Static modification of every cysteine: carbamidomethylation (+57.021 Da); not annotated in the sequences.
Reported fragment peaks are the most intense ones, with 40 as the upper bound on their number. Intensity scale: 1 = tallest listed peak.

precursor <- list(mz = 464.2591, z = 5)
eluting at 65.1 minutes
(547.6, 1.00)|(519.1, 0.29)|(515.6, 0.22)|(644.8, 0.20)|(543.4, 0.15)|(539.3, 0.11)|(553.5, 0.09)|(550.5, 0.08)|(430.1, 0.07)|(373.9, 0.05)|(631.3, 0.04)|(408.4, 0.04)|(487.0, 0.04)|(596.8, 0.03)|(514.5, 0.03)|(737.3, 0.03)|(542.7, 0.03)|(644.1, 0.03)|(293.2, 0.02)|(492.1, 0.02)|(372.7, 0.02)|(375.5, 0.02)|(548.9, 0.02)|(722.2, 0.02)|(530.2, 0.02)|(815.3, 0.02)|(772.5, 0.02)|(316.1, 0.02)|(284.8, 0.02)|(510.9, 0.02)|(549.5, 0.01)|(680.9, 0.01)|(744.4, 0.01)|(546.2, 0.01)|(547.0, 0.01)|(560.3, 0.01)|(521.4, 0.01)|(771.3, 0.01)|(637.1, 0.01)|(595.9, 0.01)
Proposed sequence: MNQRMLAGKPLYVALAQRKE
P(correct): 99%
Molecular formula: C101H173N31O27S2; Precursor mass error: +1.4 ppm; Matched intensity: 30%; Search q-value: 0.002; Source protein: Polyadenylate-binding protein, cytoplasmic and nuclear (pab1, P31209); Taxon: Schizosaccharomyces pombe; Precursor neutral mass: 2316.259 Da; Stretches of unproven order: M1-R4, M5-K9, P10-L11, Y12-A14, A16-E20
Annotated peaks:
372.7,y6²⁺
430.1,y11³⁺
515.6,y14³⁺ or b9²⁺
539.3,y9²⁺
543.4,y4-NH3
596.8,y16³⁺
631.3,y5
644.8,y11²⁺

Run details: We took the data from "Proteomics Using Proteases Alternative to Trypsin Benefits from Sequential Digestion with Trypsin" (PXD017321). Organism: Schizosaccharomyces pombe OY26. Conditions of this sample: strain: oy26; material: whole cell lysate; extract: in-gel digest with GluC. Enzymatic digestion was performed using Glu-C. Instrument = LTQ Orbitrap Elite; fragmentation = CID. Fragment m/z values are accurate only to about 0.5.